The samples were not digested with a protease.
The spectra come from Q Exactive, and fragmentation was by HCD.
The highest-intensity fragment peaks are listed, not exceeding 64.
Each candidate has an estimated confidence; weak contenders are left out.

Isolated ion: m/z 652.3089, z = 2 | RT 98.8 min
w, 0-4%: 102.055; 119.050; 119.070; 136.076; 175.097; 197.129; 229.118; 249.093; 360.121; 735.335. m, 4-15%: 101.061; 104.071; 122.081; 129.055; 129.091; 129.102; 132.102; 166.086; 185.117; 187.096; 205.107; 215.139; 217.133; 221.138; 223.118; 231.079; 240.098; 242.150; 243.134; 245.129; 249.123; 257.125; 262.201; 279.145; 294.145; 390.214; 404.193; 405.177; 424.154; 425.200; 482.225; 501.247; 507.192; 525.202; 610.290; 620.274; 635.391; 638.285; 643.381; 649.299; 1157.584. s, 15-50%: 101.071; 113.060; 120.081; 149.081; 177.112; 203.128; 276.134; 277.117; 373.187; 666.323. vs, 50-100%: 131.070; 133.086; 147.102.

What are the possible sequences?
FEM[Oxidation]TLPFQQF
How sure: 0.90

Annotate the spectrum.
immonium Q = 101.071, immonium E = 102.055, immonium F = 120.081, y1+ = 166.086, a2+ = 249.123, y2-H2O+ = 276.134, b2+ = 277.117, y2+ = 294.145, internal PFQ = 373.187, y3-H2O+ = 404.193, y3-NH3+ = 405.177, b3+ = 424.154, internal PFQQ = 501.247, b4-H2O+ = 507.192, b4+ = 525.202, a5+ = 610.290, b5-H2O+ = 620.274, b5+ = 638.285, y5-NH3+ = 649.299, y5+ = 666.323, b6+ = 735.335

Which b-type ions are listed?
b2, b3, b4, b5 and b6.

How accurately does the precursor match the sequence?
The error is +6.0 ppm, given a calculated m/z of 652.3050.